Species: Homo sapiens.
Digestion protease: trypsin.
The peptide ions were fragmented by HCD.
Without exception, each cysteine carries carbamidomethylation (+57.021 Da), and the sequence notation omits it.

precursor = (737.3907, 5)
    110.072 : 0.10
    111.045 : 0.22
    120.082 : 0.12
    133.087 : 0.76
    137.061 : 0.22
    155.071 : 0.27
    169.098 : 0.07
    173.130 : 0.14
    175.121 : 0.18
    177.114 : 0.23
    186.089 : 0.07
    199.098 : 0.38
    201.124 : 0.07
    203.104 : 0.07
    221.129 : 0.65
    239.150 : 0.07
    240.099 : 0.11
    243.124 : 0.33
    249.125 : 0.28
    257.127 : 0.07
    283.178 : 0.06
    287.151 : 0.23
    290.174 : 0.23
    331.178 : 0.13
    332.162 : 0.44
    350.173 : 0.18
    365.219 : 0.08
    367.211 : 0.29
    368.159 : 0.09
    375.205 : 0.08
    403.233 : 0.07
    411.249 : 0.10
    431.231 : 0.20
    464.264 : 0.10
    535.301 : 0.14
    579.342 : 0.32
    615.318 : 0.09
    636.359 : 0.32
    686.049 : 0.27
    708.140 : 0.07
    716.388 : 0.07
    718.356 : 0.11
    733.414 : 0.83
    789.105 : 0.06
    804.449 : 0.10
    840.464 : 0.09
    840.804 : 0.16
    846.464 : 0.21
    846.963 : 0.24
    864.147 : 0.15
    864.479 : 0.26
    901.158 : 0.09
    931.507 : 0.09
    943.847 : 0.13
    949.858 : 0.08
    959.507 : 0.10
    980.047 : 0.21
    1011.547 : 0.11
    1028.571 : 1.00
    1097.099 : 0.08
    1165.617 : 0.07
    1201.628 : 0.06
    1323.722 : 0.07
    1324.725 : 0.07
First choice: TFTVTTGQQQ[+0.9840]AGVVAHPPAVPPRPQPSQAPGPAVHR
Assignment confidence: very low
Alternatives: TFTVTTGQQ[+0.9840]QAGVVAHPPAVPPRPQPSQAPGPAVHR [very low]; TFTVTTGQ[+0.9840]QQAGVVAHPPAVPPRPQPSQAPGPAVHR [very low]; TFTVTTGQQQAGVVAHPPAVPPRPQPSQAPGPAVHR isolated at M+1 [very low]
Source protein: RalBP1-associated Eps domain-containing protein 1 (REPS1, Q96D71)
Taxon: Homo sapiens
Precursor neutral mass: 3681.917 Da
Fragment matches, taking the likeliest candidate: H immonium at 110.072; F immonium at 120.082; int(PA) at 169.098; int(TV-CO) at 173.130; y1+ at 175.121; int(GQ) at 186.089; int(TV) at 201.124; int(TT) at 203.104; a2+ at 221.129; b2+ at 249.125; int(QQ) at 257.127; y5++ at 290.174; b3-H2O+ at 332.162; b3+ at 350.173; int(PPAV) at 365.219; y7++ at 367.211; y3+ at 411.249; b4-H2O+ at 431.231; y5+ at 579.342; y6+ at 636.359; y20+++ at 686.049; y7-NH3+ at 716.388; y7+ at 733.414; y8+ at 804.449; y25+++ at 840.464; y25+++ isotope at 840.804; y16++ at 846.464; y16++ isotope at 846.963; y26+++ at 864.147; y26+++ isotope at 864.479; y28+++ at 949.858; y19++ at 980.047; y30+++ at 1011.547; y20++ at 1028.571; y21++ at 1097.099